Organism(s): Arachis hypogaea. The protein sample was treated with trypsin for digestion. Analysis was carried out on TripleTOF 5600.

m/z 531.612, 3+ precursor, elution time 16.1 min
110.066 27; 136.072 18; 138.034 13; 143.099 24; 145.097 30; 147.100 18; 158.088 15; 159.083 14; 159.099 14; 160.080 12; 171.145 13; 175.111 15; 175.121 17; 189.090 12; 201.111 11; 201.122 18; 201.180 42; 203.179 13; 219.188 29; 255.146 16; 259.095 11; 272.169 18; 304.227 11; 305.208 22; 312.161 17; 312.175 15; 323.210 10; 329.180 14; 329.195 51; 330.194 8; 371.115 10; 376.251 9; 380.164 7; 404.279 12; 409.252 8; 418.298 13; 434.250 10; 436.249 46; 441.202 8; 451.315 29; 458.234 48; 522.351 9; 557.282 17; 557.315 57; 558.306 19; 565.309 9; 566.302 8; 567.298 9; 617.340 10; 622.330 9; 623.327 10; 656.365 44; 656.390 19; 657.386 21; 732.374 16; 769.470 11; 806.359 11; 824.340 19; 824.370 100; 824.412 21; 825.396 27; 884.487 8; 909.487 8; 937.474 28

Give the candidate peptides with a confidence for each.
  [iTRAQ8plex]-MEGSDIVVEGPR: confident

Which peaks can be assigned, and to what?
175.121 -> y1, 272.169 -> y2, 329.195 -> y3, 458.234 -> y4, 557.315 -> y5, 656.365 -> y6, 769.470 -> y7, 884.487 -> y8, 436.249 -> b1, 824.370 -> b5, 937.474 -> b6, 255.146 -> y2-NH3, 312.161 -> y3-NH3, 441.202 -> y4-NH3, 806.359 -> b5-H2O

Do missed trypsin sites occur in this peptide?
None present.

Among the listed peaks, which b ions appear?
b1, b5 and b6.

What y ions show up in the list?
y1, y2, y3, y4, y5, y6, y7 and y8.